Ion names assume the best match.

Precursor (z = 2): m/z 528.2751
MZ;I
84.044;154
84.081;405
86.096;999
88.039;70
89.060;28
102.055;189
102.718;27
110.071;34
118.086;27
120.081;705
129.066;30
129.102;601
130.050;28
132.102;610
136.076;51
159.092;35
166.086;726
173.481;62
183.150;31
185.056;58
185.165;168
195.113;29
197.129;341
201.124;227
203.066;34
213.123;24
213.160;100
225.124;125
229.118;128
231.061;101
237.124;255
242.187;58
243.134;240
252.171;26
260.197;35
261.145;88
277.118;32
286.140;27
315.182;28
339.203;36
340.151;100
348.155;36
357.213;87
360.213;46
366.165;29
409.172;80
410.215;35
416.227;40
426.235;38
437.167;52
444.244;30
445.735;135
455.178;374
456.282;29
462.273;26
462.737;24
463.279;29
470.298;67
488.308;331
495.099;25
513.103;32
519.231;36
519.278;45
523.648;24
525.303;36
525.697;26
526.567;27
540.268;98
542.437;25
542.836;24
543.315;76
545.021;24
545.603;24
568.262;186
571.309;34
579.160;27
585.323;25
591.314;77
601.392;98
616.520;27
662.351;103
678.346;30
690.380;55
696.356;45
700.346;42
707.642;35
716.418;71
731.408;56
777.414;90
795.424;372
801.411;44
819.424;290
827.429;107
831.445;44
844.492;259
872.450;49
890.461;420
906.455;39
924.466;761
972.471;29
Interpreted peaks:
166.086	y1
237.124	y2
366.165	y3
827.429	y7
229.118	b2
357.213	b3
444.244	b4
543.315	b5
690.380	b6
819.424	b7
410.215	b7++
890.461	b8
445.735	b8++
348.155	y3-H2O
339.203	b3-H2O
426.235	b4-H2O
525.303	b5-H2O
801.411	b7-H2O
872.450	b8-H2O
88.039	a1
201.124	a2
462.273	int. KSVF
84.044	E-H2O immonium
84.081	K-NH3 immonium
86.096	L/I immonium
102.055	E immonium
120.081	F immonium
Possible sequences:
1) DIKSVFEAF (almost certain)
Modifications: none; Molecular formula: C50H74N10O15; Calculated mass: 1054.5335 Da; Bonds covered: 7 of 8; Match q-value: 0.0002; Protein match: Poly(U)-binding-splicing factor PUF60 (PUF60, Q9UHX1); Position in protein: 241-249; Neutral mass: 1054.536 Da; Stretches of unproven order: D1-I2

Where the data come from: The material is from Homo sapiens. The peptides were measured without protease digestion. Instrument = Orbitrap Fusion; fragmentation = HCD.